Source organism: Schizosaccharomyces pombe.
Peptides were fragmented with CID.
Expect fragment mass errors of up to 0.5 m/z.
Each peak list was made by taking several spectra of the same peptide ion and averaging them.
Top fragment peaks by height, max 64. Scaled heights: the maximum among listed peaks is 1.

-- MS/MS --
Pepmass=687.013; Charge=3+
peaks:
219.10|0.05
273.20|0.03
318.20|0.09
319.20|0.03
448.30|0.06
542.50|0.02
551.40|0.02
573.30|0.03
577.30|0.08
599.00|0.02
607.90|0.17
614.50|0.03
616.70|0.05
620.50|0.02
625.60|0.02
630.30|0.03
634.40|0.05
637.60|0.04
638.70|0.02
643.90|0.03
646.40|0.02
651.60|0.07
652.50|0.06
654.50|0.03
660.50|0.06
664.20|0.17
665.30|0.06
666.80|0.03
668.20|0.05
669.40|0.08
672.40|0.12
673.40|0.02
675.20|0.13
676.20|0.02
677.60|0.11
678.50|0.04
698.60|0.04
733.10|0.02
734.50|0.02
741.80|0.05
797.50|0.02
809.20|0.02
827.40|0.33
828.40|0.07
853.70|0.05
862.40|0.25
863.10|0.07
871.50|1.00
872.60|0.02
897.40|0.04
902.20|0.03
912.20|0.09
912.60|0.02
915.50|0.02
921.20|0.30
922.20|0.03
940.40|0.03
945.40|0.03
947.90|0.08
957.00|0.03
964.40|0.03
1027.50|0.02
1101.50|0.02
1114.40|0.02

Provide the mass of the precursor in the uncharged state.
Applying (m/z − 1.00728) × 3 yields 2058.017 Da.

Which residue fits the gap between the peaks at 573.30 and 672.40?
Gap of 99.10 observed, consistent with residue mass 99.07 for valine (V).

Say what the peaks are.
448.30 y4; 577.30 y5 +E; 664.20 y6 +S; 827.40 y7 +Y; 940.40 y8 +L; 1027.50 y9 +S; 643.90 y12^2 +TAS; 871.50 y17^2; 921.20 y18^2 +V; 219.10 b2 +AF; 318.20 b3 +V; 573.30 b6 +PSA; 672.40 b7 +V; 957.00 b19^2; 646.40 y6-H2O; 912.20 y18-H2O^2; 607.90 b13-H2O^2; 665.30 y6 iso1; 673.40 b7 iso1; 828.40 y7 iso1

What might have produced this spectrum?
AFVPSAVTTASSLYSEETAK [very high, 99%]

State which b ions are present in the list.
b2, b3, b6, b7 and b19.